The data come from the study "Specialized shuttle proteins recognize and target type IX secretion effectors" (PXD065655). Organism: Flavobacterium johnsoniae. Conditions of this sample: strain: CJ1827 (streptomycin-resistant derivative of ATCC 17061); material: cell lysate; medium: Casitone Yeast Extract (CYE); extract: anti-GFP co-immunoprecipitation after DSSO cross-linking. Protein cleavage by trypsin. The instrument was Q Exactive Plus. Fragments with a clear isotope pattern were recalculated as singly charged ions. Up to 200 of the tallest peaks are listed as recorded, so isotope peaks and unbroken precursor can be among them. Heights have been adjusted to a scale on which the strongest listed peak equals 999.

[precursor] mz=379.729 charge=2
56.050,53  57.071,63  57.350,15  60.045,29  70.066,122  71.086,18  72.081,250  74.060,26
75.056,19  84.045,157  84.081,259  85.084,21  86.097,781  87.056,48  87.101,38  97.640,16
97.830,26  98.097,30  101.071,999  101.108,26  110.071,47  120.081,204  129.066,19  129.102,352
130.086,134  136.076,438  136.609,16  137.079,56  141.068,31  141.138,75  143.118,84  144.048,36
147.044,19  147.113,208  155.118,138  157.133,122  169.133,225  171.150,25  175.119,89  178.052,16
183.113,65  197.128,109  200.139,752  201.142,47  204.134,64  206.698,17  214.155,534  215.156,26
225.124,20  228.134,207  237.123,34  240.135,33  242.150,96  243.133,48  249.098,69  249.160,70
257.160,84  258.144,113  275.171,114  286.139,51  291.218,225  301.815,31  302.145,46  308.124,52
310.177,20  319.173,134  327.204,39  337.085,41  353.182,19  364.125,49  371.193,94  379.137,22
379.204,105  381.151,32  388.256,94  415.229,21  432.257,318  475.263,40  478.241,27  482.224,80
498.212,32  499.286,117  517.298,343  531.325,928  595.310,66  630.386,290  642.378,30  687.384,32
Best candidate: [Carbamidomethyl]-AVVLGSR [85%]
Modifications: carbamidomethylation on the N-terminus
Formula: C32H59N11O10
Calculated monoisotopic mass: 757.4446 Da
Intensity explained: 44%
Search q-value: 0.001
Organism: Flavobacterium johnsoniae
Measured neutral mass: 757.443 Da
Residues the ladder does not order: G5-S6
Ions assigned: a_1 at 101.07; y_5 at 531.33; Imm-L/I at 86.10; a_2 at 200.14; y_4 at 432.26; Imm-V at 72.08; b_2 at 228.13; y_3 at 319.17; internal LGS at 258.14; y_1 at 175.12; y_5-H2O++ at 257.16; a_2 iso1 at 201.14; y_3-NH3 at 302.15; b_3 at 327.20; Imm-L/I iso1 at 87.10; internal LGS-H2O at 240.14; Imm-S at 60.05; y_4-NH3 at 415.23; b_1 at 129.07